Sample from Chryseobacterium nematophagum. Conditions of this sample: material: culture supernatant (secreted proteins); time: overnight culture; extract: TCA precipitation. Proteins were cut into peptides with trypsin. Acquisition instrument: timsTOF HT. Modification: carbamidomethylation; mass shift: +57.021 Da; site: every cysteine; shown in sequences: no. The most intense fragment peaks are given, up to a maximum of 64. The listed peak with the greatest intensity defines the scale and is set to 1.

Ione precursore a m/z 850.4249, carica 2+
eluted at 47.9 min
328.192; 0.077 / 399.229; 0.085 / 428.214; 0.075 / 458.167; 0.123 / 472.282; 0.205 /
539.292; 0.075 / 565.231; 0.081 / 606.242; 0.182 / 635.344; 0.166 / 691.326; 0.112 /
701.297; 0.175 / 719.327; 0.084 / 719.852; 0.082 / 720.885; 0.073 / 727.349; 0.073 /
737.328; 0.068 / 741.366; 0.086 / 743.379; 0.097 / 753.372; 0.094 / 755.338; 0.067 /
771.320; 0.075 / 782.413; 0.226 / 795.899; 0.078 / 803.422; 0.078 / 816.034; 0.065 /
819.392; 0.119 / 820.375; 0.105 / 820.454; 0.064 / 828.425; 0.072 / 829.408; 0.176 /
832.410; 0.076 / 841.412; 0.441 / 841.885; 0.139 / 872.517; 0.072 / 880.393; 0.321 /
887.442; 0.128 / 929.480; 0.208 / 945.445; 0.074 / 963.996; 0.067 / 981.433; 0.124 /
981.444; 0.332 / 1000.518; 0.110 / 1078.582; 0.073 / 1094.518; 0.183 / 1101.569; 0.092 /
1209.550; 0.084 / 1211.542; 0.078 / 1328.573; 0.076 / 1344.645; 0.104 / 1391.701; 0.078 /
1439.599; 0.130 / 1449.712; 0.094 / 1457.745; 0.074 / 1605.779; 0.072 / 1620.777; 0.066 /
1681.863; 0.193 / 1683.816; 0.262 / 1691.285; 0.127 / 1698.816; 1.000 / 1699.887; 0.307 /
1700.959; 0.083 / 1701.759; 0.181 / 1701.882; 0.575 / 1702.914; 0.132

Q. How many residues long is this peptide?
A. The peptide is 14 residues long.

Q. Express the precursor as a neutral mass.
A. Mass (neutral) 1698.835 Da, computed as (m/z − 1.00728) × 2.

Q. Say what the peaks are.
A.
841.41,precursor-H2O^2
782.41,y6
929.48,y7
472.28,y4
635.34,y5
1000.52,y8
1344.65,y11
1101.57,y9
1211.54,b10-NH3
1457.75,y12

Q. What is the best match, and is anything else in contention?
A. QNLNETAFFYPDLK, very high

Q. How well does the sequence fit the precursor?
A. theoretical_mz=850.4199; error=+5.8 ppm.

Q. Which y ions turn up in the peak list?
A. y4, y5, y6, y7, y8, y9, y11 and y12.

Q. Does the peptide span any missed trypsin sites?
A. There are none.

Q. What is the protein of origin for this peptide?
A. Alpha-2-macroglobulin domain-containing protein (D1632_08670, A0A3M7LAV8), residues 1186 to 1199 (not unique: other genes encoding it, 1).